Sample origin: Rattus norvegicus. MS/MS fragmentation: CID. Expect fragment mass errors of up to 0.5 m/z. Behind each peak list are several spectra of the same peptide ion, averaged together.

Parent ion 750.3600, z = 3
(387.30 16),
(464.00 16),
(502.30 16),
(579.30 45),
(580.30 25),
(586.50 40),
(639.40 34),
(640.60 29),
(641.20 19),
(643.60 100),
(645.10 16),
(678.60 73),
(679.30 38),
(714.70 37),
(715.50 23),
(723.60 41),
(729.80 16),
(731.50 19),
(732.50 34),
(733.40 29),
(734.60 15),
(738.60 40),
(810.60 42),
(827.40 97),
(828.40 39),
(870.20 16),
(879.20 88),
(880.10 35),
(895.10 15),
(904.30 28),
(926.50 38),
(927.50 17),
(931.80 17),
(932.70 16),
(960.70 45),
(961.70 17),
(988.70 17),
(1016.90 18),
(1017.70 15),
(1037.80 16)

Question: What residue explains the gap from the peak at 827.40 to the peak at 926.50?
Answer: The peaks are 99.10 apart, matching valine (V) with residue mass 99.07.

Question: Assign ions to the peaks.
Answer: 387.30 is y3 +LVR, 502.30 is y4 +D, 639.40 is y5 +H, 827.40 is y7 +GM, 926.50 is y8 +V, 464.00 is y8++, 679.30 is y12++, 810.60 is y14++ +DF, 879.20 is y15++ +H, 586.50 is y15+++, 960.70 is y16++ +Y, 1016.90 is y17++ +L, 678.60 is y17+++, 931.80 is b16++, 988.70 is b17++ +L, 731.50 is b13-H2O++, 828.40 is y7 M+1, 927.50 is y8 M+1

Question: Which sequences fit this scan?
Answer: SELYHDFTTTQVGMHDLVR
Assignment confidence: 99%
Competing matches: none close

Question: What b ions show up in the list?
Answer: b16 and b17.